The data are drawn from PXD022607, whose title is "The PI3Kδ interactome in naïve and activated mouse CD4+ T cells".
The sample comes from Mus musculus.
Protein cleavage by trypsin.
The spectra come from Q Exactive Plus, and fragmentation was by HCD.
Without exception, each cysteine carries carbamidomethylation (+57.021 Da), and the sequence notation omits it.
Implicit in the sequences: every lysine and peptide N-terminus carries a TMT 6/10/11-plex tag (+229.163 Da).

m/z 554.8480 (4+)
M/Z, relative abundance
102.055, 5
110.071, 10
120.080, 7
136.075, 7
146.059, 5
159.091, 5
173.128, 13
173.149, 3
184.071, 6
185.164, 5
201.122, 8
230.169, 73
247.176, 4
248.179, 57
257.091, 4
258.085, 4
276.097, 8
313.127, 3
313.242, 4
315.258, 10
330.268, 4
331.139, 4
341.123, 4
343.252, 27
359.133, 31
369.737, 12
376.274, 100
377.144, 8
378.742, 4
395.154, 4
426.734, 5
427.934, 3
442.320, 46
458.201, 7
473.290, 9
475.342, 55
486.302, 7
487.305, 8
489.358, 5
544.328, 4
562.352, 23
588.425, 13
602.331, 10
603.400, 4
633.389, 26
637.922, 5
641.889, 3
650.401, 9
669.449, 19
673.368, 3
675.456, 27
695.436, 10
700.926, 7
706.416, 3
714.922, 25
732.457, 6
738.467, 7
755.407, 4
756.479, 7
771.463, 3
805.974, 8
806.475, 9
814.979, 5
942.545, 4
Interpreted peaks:
ion	m/z
E immonium	102.055
LS-CO internal	173.128
LS internal	201.122
cleaved tag	230.169
a1+	315.258
b1+	343.252
y1+	376.274
b2+	442.320
DK internal	473.290
y2+	475.342
KE internal	487.305
ADK internal	544.328
y3+	588.425
DKE internal	602.331
y7++	637.922
b8-NH3++	641.889
b8++	650.401
b4+	669.449
ADKE internal	673.368
y4+	675.456
y8++	695.436
b9-NH3++	706.416
b9++	714.922
b5-H2O+	738.467
b5+	756.479
b10++	771.463
b11-H2O++	805.974
b11-H2O++ iso1	806.475
b11++	814.979
b7+	942.545
Proposed peptide: IVLNSADKELSLVK (prob. 0.99)
Modified residues: only the fixed ones | Molecular formula: C92[13C]12H181N20[15N]3O28 | Calculated monoisotopic mass: 2215.3760 Da | Precursor error: -5.9 ppm | Explained intensity: 64% | Precursor neutral mass: 2215.363 Da | Residues whose order the peaks leave open: L3-N4